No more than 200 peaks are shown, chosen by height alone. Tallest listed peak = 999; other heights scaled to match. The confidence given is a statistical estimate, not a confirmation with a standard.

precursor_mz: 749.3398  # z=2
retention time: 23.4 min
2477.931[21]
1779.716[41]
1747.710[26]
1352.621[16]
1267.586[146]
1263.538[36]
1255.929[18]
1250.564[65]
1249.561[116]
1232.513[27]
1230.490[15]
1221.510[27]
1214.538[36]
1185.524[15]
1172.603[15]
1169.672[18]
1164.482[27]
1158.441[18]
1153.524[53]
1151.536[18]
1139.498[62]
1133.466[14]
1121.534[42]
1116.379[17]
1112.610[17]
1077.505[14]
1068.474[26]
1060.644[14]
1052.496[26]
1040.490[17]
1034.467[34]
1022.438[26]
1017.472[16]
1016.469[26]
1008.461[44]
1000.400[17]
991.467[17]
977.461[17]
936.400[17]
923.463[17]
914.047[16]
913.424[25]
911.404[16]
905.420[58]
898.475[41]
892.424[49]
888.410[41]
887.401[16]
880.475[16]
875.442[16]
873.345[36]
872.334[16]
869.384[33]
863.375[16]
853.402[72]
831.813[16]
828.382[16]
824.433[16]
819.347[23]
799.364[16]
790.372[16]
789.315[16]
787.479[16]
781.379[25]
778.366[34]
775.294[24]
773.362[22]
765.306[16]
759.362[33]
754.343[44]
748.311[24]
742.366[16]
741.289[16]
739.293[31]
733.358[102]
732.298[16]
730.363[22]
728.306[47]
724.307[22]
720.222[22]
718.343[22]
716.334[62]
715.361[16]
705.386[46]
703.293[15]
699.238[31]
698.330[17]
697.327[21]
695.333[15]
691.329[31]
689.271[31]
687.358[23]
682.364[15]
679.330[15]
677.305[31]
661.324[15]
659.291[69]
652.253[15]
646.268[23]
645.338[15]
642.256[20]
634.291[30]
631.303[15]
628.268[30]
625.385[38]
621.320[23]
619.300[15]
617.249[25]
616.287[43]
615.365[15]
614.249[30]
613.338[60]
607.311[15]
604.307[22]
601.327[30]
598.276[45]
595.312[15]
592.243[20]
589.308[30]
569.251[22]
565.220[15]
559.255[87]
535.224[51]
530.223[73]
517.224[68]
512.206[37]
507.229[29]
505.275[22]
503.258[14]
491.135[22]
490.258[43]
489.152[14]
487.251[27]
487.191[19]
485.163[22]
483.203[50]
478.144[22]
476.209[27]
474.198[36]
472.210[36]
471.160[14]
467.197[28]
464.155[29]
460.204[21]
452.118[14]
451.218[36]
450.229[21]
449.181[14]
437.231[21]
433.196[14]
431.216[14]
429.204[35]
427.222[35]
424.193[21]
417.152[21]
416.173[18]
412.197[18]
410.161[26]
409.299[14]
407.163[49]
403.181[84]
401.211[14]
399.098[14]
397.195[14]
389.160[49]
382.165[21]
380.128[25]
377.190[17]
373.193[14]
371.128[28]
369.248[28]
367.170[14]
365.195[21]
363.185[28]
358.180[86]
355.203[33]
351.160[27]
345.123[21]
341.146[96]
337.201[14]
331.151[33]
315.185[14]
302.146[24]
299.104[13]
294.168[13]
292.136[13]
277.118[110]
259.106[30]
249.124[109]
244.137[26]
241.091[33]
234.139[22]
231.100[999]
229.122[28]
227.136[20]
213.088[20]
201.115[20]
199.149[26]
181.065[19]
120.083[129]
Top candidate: EFVNSGVGDFSQPD (very strong)
Modified residues: none
Calculated monoisotopic mass: 1496.6420 Da
Mass error: +15.4 ppm
Intensity explained: 40%
Bonds covered: 9 of 13
Source protein: Interferon regulatory factor 3 (IRF3, Q14653)
Position in protein: 108-121
Species: Homo sapiens
Observed mass: 1496.665 Da
Fragment assignments: immonium F at 120.083 | y2-H2O at 213.088 | y2 at 231.100 | a2 at 249.124 | b2-H2O at 259.106 | b2 at 277.118 | y3-H2O at 341.146 | b3-H2O at 358.180 | GDFS internal at 407.163 | b4-H2O at 472.210 | b5-H2O at 559.255 | b6-H2O at 616.287 | b6-NH3 at 617.249 | b6 at 634.291 | b7-H2O at 715.361 | b7-NH3 at 716.334 | b7 at 733.358 | y7 at 765.306 | b8-NH3 at 773.362 | b8 at 790.372 | b9-H2O at 887.401 | b9-NH3 at 888.410 | b9 at 905.420 | y10 at 1008.461 | b10-H2O at 1034.467 | b10 at 1052.496 | b11-H2O at 1121.534 | b11 at 1139.498 | y12 at 1221.510 | b12-H2O at 1249.561 | b12-H2O isotope at 1250.564 | b12 at 1267.586

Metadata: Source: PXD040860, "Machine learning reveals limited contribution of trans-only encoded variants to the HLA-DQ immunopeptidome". Species of origin: Homo sapiens. No protease was added before measurement. Acquisition instrument: TripleTOF 5600.